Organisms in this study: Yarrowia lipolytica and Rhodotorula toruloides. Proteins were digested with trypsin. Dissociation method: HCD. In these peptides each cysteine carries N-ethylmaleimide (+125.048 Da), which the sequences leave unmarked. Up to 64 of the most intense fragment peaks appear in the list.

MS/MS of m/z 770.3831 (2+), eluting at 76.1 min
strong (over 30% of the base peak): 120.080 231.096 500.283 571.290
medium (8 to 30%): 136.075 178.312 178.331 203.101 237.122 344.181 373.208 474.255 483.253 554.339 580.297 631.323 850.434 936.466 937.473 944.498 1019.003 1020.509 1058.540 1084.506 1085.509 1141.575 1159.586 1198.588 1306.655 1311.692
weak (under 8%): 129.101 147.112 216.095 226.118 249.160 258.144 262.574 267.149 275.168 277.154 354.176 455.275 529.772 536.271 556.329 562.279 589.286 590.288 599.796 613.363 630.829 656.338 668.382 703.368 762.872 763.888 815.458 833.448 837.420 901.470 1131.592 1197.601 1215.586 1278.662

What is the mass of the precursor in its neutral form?
1538.752 Da, where the mass equals 2 times (m/z − 1.00728).

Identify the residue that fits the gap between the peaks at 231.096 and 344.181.
The separation is 113.085, consistent with leucine or isoleucine (L/I) at residue mass 113.084.

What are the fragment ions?
y1 = 147.112; y3 = 373.208; y4 = 474.255; y5 = 589.286; y8 = 936.466; b2 = 231.096; b3 = 344.181; y1-H2O = 129.101; y2-H2O = 258.144; y10-NH3++ = 590.288; a2 = 203.101; immonium F = 120.080

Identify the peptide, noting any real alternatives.
TELLM[Oxidation]SFLDTPEK
Confidence: 99%
Competing matches: none in contention

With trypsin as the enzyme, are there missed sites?
There are none.

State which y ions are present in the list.
y1, y3, y4, y5 and y8.

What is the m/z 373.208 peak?
The m/z 373.208 peak is y3, meaning the last 3 residues (PEK), charge 1+.